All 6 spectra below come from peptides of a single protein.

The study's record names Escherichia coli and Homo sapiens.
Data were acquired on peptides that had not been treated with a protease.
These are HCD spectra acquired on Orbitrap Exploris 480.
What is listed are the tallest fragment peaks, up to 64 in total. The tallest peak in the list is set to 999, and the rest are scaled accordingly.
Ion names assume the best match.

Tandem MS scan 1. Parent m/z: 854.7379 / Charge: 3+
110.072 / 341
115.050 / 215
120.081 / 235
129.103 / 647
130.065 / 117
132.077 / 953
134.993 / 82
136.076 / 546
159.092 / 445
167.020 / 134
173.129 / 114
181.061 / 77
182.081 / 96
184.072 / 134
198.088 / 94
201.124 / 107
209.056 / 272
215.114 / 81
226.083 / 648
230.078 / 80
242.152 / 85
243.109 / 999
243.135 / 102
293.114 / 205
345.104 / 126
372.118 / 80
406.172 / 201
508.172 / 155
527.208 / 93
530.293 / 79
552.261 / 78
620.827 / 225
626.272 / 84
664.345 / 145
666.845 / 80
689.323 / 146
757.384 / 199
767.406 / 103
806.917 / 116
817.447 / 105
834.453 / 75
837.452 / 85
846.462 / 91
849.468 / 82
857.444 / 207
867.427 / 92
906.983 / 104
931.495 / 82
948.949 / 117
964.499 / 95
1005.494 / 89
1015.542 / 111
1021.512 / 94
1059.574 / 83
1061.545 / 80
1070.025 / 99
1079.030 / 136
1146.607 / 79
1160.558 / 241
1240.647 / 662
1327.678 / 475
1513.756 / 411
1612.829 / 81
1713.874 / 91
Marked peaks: y1 at 182.081, y4 at 552.261, y5 at 689.323, y8 at 1015.542, y10 at 1240.647, y10++ at 620.827, y11 at 1327.678, y11++ at 664.345, y12 at 1513.756, y12++ at 757.384, y13 at 1612.829, y13++ at 806.917, y14 at 1713.874, y14++ at 857.444, y15++ at 906.983, y16++ at 964.499, y17++ at 1021.512, y18++ at 1079.030, y19++ at 1160.558, b2 at 243.109, b3 at 406.172, y2-H2O at 293.114, b2-NH3 at 226.083, a2 at 215.114, int VT-CO at 173.129, int VT at 201.124, int DN at 230.078, int QI at 242.152, int IE at 243.135, int DND at 345.104, int YDND at 508.172, Imm-H at 110.072, Imm-Y at 136.076, Imm-W at 159.092
Proposed peptide: NQYDNDVTVWSPQGRIHQIEY
Posterior probability: 99%
Alternative assignments: none

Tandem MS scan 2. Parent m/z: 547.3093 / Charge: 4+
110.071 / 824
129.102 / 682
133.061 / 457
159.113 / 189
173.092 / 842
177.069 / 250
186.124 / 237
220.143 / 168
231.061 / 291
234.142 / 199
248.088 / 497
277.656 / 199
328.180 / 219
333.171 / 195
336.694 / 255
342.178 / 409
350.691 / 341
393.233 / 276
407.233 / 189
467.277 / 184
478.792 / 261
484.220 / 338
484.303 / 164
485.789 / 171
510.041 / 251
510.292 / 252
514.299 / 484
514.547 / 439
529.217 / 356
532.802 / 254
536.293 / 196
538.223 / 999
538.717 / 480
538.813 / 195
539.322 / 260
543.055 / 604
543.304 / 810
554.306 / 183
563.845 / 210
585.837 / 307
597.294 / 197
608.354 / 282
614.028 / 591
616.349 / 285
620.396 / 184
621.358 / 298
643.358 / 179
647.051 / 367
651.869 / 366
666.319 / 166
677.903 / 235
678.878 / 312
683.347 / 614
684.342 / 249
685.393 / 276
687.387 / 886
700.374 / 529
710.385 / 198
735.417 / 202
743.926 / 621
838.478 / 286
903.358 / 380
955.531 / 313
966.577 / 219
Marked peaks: y1 at 133.061, y2 at 248.088, y4 at 484.220, y5 at 597.294, y6 at 710.385, y7 at 838.478, y8 at 966.577, y10++ at 616.349, y11++ at 651.869, y12++ at 687.387, y13++ at 743.926, b4 at 484.303, b6 at 700.374, b6++ at 350.691, b7++ at 407.233, b9 at 955.531, b16+++ at 614.028, b17+++ at 647.051, b18+++ at 685.393, y2-NH3 at 231.061, y9-H2O++ at 538.813, y11-NH3++ at 643.358, y12-NH3++ at 678.878, y13-NH3++ at 735.417, b4-NH3 at 467.277, b4-NH3++ at 234.142, b5-NH3 at 554.306, b5-NH3++ at 277.656, b6-NH3 at 683.347, b6-NH3++ at 342.178, precursor-NH3++++ at 543.055, Imm-H at 110.071, precursor-NH3++++ M+1 at 543.304
Proposed peptide: KRAQSELAAHQKKILHVDN
Posterior probability: 99%
Alternative assignments: none

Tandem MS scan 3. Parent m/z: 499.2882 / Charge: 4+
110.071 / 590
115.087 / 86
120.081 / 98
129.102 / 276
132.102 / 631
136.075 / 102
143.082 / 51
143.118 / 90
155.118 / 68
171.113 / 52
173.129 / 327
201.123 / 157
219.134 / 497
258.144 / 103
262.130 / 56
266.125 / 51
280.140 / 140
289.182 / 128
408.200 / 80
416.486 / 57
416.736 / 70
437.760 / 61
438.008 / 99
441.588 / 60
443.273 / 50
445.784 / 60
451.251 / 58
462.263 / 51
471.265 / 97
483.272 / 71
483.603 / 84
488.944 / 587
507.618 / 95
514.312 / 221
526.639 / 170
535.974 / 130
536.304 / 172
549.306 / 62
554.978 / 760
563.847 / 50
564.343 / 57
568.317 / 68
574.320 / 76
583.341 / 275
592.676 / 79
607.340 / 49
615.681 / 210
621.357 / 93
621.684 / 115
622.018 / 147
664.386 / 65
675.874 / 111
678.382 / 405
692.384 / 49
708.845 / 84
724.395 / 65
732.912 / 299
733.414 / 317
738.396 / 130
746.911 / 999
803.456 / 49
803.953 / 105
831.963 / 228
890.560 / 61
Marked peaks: y1 at 132.102, y2 at 219.134, b2 at 143.082, b3 at 280.140, b4 at 408.200, b6 at 664.386, b8 at 890.560, b8++ at 445.784, b9++ at 514.312, b10++ at 563.847, b11++ at 621.357, b12++ at 678.382, b13++ at 746.911, b14++ at 803.456, b14+++ at 535.974, b15++ at 831.963, b15+++ at 554.978, b16+++ at 592.676, b17+++ at 621.684, y2-H2O at 201.123, b3-H2O at 262.130, b13-NH3++ at 738.396, a2 at 115.087, int IG-CO at 143.118, int IG at 171.113, int GIS at 258.144, int HQ at 266.125, Imm-H at 110.071, b14+++ M+1 at 536.304, b17+++ M+1 at 622.018
Proposed peptide: AAHQKKILHVDNHIGISI
Posterior probability: 99%
Alternative assignments: none

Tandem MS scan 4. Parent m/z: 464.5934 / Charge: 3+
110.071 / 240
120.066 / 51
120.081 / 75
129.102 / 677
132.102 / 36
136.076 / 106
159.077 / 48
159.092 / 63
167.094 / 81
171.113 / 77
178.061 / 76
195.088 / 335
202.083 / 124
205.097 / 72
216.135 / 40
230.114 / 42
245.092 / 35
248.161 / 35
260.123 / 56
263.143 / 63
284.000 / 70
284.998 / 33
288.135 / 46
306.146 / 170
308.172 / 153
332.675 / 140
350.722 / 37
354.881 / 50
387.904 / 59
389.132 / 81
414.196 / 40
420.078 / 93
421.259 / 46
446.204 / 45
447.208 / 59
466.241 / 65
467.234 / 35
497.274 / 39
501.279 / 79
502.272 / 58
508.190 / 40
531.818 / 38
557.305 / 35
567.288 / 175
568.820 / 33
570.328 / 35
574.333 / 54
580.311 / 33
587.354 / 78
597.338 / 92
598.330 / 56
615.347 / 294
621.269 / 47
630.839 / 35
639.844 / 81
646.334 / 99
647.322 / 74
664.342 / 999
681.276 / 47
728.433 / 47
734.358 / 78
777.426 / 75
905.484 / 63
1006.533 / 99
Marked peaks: y3 at 466.241, y4 at 567.288, y5 at 664.342, y5++ at 332.675, y6 at 777.426, y7 at 905.484, y8 at 1006.533, y11++ at 639.844, b2 at 171.113, b6 at 615.347, b7 at 728.433, y5-H2O at 646.334, y11-H2O++ at 630.839, b6-H2O at 597.338, a6 at 587.354, int SK at 216.135, int TQ at 230.114, Imm-Y at 136.076
Proposed peptide: IGSKTQIPTQRY
Posterior probability: 99%
Alternative assignments: none

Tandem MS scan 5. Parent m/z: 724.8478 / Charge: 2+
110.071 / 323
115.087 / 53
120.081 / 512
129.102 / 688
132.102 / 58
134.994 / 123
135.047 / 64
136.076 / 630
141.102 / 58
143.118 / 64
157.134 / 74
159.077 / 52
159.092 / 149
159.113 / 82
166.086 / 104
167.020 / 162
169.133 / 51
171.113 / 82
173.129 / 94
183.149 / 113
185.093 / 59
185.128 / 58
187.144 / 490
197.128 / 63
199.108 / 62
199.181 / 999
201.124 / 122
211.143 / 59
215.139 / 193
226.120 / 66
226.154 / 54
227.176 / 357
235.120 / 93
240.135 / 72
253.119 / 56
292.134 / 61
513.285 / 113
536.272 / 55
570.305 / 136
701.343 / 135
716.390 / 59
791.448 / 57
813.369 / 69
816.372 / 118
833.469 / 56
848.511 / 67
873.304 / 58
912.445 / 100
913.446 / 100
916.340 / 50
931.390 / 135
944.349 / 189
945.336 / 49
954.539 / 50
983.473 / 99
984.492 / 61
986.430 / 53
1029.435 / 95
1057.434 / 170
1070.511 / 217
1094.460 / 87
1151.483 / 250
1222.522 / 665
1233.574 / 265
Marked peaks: y1 at 166.086, y4 at 513.285, y5 at 570.305, y6 at 701.343, y7 at 816.372, y9 at 1094.460, y10 at 1151.483, y11 at 1222.522, b2 at 227.176, a2 at 199.181, int IA-CO at 157.134, int IA at 185.128, int PH at 235.120, Imm-H at 110.071, Imm-F at 120.081, Imm-Y at 136.076
Proposed peptide: LIAGYDDMGPHIF
Posterior probability: 99%
Alternative assignments: none
Likely co-fragmented peptide: TLYSAVRPFGCSF, 2+, precursor 724.36. Ions: b2 at 215.139, y2 at 253.119, b5 at 536.272, y7 at 813.369, y8 at 912.445, y9 at 983.473, y10 at 1070.511, y11 at 1233.574

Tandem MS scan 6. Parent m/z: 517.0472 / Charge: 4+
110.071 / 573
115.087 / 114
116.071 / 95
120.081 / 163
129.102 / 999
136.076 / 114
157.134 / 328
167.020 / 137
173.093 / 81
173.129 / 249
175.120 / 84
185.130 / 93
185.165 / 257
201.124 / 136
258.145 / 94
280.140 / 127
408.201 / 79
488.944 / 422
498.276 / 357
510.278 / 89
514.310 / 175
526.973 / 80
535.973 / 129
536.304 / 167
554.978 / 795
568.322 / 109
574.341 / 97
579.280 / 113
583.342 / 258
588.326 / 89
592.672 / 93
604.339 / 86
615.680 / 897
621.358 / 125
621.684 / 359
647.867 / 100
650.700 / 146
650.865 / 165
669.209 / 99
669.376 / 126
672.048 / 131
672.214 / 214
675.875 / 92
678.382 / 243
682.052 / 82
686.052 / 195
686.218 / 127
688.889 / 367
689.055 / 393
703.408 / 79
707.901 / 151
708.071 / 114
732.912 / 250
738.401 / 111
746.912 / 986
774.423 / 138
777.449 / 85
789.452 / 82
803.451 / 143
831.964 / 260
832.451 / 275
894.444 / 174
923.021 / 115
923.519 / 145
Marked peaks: b3 at 280.140, b4 at 408.201, b9++ at 514.310, b11++ at 621.358, b12++ at 678.382, b13++ at 746.912, b13+++ at 498.276, b14++ at 803.451, b14+++ at 535.973, b15++ at 831.964, b15+++ at 554.978, b16+++ at 592.672, b17+++ at 621.684, y2-H2O at 185.130, b12-H2O++ at 669.376, b13-NH3++ at 738.401, b17-H2O++ at 923.021, a2 at 115.087, int GIS at 258.145, Imm-H at 110.071, b14+++ M+1 at 536.304, b17-H2O++ M+1 at 923.519
Proposed peptide: AAHQKKILHVDNHIGISIA
Posterior probability: 99%
Alternative assignments: none

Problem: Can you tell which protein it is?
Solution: Proteasome subunit alpha type-1 (PSMA1, P25786, Homo sapiens).

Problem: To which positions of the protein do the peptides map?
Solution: NQYDNDVTVWSPQGRIHQIEY (4-24), KRAQSELAAHQKKILHVDN (50-68), AAHQKKILHVDNHIGISI (57-74), AAHQKKILHVDNHIGISIA (57-75), IGSKTQIPTQRY (112-123), LIAGYDDMGPHIF (133-145).

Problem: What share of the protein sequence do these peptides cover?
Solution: The sequence coverage is 72 of 263 residues, equal to 27%.